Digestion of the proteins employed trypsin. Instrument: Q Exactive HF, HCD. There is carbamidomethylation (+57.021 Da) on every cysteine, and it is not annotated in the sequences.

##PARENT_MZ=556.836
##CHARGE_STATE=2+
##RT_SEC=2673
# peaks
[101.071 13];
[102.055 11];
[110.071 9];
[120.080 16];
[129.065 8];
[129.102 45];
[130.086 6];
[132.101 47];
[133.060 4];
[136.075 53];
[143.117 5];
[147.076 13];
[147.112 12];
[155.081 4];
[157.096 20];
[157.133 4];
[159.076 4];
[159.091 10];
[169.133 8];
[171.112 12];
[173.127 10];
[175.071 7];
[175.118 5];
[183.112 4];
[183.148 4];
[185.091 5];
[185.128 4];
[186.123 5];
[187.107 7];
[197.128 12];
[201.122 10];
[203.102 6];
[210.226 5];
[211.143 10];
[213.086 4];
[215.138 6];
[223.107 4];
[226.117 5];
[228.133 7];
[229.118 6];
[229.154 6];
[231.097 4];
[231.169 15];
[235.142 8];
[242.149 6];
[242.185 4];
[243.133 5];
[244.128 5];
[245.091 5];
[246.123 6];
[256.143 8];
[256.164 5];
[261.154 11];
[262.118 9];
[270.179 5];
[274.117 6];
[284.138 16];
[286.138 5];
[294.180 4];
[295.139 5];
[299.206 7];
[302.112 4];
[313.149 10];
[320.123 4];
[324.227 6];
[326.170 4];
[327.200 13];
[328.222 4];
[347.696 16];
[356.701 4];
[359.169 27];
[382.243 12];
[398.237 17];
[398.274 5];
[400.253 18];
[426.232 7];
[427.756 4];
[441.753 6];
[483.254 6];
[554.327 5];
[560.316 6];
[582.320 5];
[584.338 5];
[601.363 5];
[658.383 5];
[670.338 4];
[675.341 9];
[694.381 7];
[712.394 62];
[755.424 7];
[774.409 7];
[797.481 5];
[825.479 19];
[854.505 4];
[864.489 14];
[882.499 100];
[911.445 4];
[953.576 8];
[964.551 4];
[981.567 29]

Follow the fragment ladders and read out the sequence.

With m/z 556.836 and charge 2+, the precursor has a neutral mass of 1111.657 Da.

b ions read from the N-terminal end; the starting point is a proton (1.007):
b2 186.123: +185.116 = a gap consistent with G + K
b3 299.206: +113.083 = L/I
b4 400.253: +101.047 = T
b6 584.338: +184.085 = a gap consistent with P + S
b7 712.394: +128.056 = Q
b8 825.479: +113.085 = L/I
b9 882.499: +57.020 = G
b10 981.567: +99.068 = V
Subtracting water and the last b ion from MH+: 113.09 = L/I

Partial sequence: [185.116]LT[184.085]QLGVL. I and L are not distinguished.

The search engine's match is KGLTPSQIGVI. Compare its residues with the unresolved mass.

- KG: calculated 185.116, observed 185.116
- PS: calculated 184.085, observed 184.085
Total: 1111.660 Da calculated, 1111.657 Da from the precursor.

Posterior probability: 0.99
Peak annotations: imm Q (101.071) | y1 (132.101) | b2 (186.123) | y2 (231.169) | y3-H2O (270.179) | internal TPS (286.138) | internal PSQ-H2O (295.139) | b3 (299.206) | internal PSQ (313.149) | b7-H2O^2 (347.696) | b7^2 (356.701) | b4-H2O (382.243) | internal QIGV (398.237) | b4 (400.253) | internal PSQI (426.232) | b9^2 (441.753) | internal PSQIG (483.254) | internal PSQIGV (582.320) | b6 (584.338) | b7-H2O (694.381) | b7 (712.394) | a8 (797.481) | b8 (825.479) | a9 (854.505) | b9-H2O (864.489) | b9 (882.499) | a10 (953.576) | b10 (981.567)